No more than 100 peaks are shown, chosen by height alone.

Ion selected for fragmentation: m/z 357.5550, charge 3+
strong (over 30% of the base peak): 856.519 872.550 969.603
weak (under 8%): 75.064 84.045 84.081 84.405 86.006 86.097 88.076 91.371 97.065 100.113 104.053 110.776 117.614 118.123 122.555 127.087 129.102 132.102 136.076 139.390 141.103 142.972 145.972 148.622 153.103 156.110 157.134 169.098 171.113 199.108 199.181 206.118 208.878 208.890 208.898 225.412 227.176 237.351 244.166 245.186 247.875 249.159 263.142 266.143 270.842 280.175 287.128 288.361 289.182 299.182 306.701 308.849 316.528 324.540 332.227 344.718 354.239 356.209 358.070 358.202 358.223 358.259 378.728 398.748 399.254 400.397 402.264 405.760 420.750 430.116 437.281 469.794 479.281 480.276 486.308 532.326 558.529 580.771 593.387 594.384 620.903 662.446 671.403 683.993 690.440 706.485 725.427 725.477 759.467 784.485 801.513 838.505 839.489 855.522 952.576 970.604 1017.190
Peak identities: 132.102 [y1+ +L], 263.142 [y2+ +M], 532.326 [y4+ +RI], 344.718 [y5++ +R], 801.513 [y6+ +I], 872.550 [y7+ +A], 969.603 [y8+ +P], 199.108 [b2+ +TP], 671.403 [y5-NH3+], 784.485 [y6-NH3+], 855.522 [y7-NH3+], 952.576 [y8-NH3+], 171.113 [a2+], 141.103 [int. PA-CO], 169.098 [int. PA], 594.384 [int. PAIRR], 86.097 [imm L/I], 104.053 [imm M], 970.604 [y8+ isotope]
Hits: {"TPAIRRIML": 0.99}
Modifications: none | Chemical formula: C47H87N15O11S | Monoisotopic mass: 1069.6430 Da | Error: +0.1 ppm | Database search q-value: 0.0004 | Protein: Vascular endothelial growth factor receptor 3 (FLT4, P35916) | Species: Homo sapiens | Observed mass: 1069.643 Da | Order not fixed by the main ion series: R6-I7

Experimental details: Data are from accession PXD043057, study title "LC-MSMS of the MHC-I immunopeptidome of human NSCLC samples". The sample derives from Homo sapiens. Experimental condition: material: lung tumor tissue; clinical group: non-small cell lung carcinoma; extract: MHC class I immunoprecipitation (W6/32), eluted peptides. The peptides went into the measurement without being digested by a protease. Spectra were acquired on orbitrap.